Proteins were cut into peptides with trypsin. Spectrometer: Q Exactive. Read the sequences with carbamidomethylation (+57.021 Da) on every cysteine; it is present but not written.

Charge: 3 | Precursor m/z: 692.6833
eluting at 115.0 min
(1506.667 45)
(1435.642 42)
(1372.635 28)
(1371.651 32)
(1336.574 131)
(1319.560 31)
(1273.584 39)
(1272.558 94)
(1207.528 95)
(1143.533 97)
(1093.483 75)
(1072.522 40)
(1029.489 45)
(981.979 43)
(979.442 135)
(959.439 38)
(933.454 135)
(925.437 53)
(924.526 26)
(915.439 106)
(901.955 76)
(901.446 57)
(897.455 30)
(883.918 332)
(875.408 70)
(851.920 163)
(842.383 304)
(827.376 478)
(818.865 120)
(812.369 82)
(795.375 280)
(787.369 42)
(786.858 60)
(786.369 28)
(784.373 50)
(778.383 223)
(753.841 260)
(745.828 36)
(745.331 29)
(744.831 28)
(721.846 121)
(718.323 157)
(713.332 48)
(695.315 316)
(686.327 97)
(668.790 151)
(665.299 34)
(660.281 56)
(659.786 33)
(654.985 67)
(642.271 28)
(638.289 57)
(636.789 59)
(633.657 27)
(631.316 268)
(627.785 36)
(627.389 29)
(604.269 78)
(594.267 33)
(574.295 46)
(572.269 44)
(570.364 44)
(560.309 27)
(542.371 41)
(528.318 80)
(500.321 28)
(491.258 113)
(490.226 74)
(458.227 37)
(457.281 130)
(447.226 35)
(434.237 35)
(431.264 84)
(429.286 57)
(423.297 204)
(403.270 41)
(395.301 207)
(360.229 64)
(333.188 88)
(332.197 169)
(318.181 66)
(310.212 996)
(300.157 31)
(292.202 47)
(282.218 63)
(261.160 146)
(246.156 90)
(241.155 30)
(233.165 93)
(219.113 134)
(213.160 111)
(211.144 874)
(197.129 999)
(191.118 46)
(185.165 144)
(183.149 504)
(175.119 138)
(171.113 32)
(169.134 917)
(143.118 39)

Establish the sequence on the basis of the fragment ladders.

The neutral mass calculated from the precursor m/z 692.6833 and charge 3+ is 2075.028 Da.

The y series is read from the C-terminus and starts from water plus a proton (19.018):
y1 175.119: +156.101 = R
y2 246.156: +71.037 = A
y3 333.188: +87.032 = S
y4 434.237: +101.049 = T
y5 491.258: +57.021 = G
y6 638.289: +147.031 = M(+15.99)
y7 695.315: +57.026 = G
y8 842.383: +147.068 = F
y9 979.442: +137.059 = H
y10 1093.483: +114.041 = N
y11 1207.528: +114.045 = N
y12 1336.574: +129.046 = E
y13 1435.642: +99.068 = V
y14 1506.667: +71.025 = A
Difference between MH+ and the last y ion: 569.37 = a gap that this step does not resolve

b ladder, read from the N-terminal end, beginning with a proton (1.007):
b2 211.144: +210.137 = possibly L/I + P
b3 310.212: +99.068 = V
b4 423.297: +113.085 = L/I
b5 570.364: +147.067 = F

So far the sequence reads [210.137 Da]VLFAVENNHFGM(ox)GTSAR, with masses in place of the unread parts. L is written for L/I.

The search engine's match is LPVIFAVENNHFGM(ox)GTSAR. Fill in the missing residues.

210.137 Da is LP, whose residues add up to 210.137.
The whole peptide comes to 2075.026 Da, against 2075.028 measured.

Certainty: very high, 99%
Fragment matches:
| m/z | ion |
|---|---|
| 143.118 | internal AV-CO |
| 169.134 | internal PV-CO |
| 171.113 | internal AV |
| 175.119 | y1 |
| 183.149 | a2 |
| 185.165 | internal VI-CO |
| 191.118 | internal FA-CO |
| 197.129 | internal PV |
| 211.144 | b2 |
| 213.160 | internal VI |
| 219.113 | internal FA |
| 233.165 | internal IF-CO |
| 246.156 | y2 |
| 261.160 | internal IF |
| 282.218 | a3 |
| 292.202 | b3-H2O |
| 300.157 | internal AVE |
| 310.212 | b3 |
| 318.181 | internal FAV |
| 332.197 | internal IFA |
| 333.188 | y3 |
| 360.229 | internal VIF |
| 395.301 | a4 |
| 423.297 | b4 |
| 431.264 | internal VIFA |
| 434.237 | y4 |
| 447.226 | internal FAVE |
| 457.281 | internal PVIF |
| 458.227 | y9-CH4SO(2+) |
| 490.226 | y9(2+) |
| 491.258 | y5 |
| 528.318 | internal PVIFA |
| 542.371 | a5 |
| 570.364 | b5 |
| 572.269 | y11-CH4SO(2+) |
| 574.295 | y6-CH4SO |
| 604.269 | y11(2+) |
| 627.389 | internal PVIFAV |
| 631.316 | y7-CH4SO |
| 636.789 | y12-CH4SO(2+) |
| 638.289 | y6 |
| 654.985 | y18(3+) |
| 659.786 | y12-H2O(2+) |
| 660.281 | y12-NH3(2+) |
| 668.790 | y12(2+) |
| 686.327 | y13-CH4SO(2+) |
| 695.315 | y7 |
| 718.323 | y13(2+) |
| 721.846 | y14-CH4SO(2+) |
| 744.831 | y14-H2O(2+) |
| 745.331 | y14-NH3(2+) |
| 745.828 | y14-NH3(2+)+i |
| 753.841 | y14(2+) |
| 778.383 | y8-CH4SO |
| 795.375 | y15-CH4SO(2+) |
| 818.865 | y15-NH3(2+) |
| 827.376 | y15(2+) |
| 842.383 | y8 |
| 851.920 | y16-CH4SO(2+) |
| 875.408 | y16-NH3(2+) |
| 883.918 | y16(2+) |
| 915.439 | y9-CH4SO |
| 933.454 | y17(2+) |
| 979.442 | y9 |
| 981.979 | y18(2+) |
| 1029.489 | y10-CH4SO |
| 1093.483 | y10 |
| 1143.533 | y11-CH4SO |
| 1207.528 | y11 |
| 1336.574 | y12 |
| 1435.642 | y13 |
| 1506.667 | y14 |